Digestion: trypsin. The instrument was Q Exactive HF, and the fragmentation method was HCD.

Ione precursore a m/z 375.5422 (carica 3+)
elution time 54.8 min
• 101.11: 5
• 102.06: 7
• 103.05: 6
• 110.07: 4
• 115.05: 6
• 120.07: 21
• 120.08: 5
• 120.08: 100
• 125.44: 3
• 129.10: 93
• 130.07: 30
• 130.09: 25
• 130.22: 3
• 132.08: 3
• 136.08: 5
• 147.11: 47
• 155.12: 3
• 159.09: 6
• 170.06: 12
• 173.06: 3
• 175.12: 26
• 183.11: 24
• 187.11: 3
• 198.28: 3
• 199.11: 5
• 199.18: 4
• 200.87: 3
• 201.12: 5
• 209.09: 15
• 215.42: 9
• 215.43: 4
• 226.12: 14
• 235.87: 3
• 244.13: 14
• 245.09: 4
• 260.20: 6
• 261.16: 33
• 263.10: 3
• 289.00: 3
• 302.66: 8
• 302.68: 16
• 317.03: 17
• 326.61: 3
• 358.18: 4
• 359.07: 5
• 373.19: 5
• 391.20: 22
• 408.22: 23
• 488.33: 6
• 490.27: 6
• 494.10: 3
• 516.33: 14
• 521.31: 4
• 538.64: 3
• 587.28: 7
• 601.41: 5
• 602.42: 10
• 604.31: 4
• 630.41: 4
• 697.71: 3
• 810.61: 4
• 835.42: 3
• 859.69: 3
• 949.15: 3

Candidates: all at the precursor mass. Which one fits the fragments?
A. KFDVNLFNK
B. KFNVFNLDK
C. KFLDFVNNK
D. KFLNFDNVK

A, that is, KFDVNLFNK. Looking at matched b and y ions, we get 8 for A, 1 for B, 2 for C and 1 for D.

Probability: 99%
Annotated peaks: 101.11 is a1, 120.08 is imm(F), 129.10 is y1-H2O, 130.09 is y1-NH3, 147.11 is y1, 244.13 is y2-NH3, 261.16 is y2, 263.10 is int(FD), 302.66 is b5 2+, 373.19 is b3-H2O, 391.20 is b3, 408.22 is y3, 490.27 is b4, 521.31 is y4, 587.28 is b5-NH3, 604.31 is b5